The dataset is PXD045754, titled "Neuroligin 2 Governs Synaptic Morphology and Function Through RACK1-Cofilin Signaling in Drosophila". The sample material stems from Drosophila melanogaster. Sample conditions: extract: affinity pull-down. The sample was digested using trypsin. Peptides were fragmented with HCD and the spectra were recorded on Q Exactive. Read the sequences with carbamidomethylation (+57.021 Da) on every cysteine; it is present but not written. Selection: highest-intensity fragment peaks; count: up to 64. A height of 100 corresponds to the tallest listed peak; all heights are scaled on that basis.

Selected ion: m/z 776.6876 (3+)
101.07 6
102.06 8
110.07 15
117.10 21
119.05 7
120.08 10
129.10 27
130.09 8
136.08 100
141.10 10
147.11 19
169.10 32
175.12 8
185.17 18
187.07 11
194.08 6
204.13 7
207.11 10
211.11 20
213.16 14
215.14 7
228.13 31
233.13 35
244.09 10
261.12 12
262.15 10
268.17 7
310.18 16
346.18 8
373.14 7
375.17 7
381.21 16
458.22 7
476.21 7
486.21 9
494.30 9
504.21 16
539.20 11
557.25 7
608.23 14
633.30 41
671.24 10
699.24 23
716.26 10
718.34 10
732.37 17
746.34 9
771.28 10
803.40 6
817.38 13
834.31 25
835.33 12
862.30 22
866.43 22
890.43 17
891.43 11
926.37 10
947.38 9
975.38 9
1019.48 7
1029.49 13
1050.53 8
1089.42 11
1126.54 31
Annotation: 101.07 immonium Q | 102.06 immonium E | 110.07 immonium H | 129.10 y1-H2O | 130.09 y1-NH3 | 136.08 immonium Y | 147.11 y1 | 211.11 b2-NH3 | 228.13 b2 | 244.09 int. GGE | 310.18 y2 | 373.14 int. GGEE | 375.17 int. PYGG | 381.21 y3 | 494.30 y4 | 504.21 int. PYGGE | 699.24 int. PSHGCC | 866.43 y8 | 926.37 b8 | 1029.49 y9 | 1089.42 b9 | 1126.54 y10
Best candidate: VQPSHGCCYIPYGGEELAYK, probability 0.99
Modifications: only the fixed ones
Intensity explained: 44%
Bond coverage: 10 of 19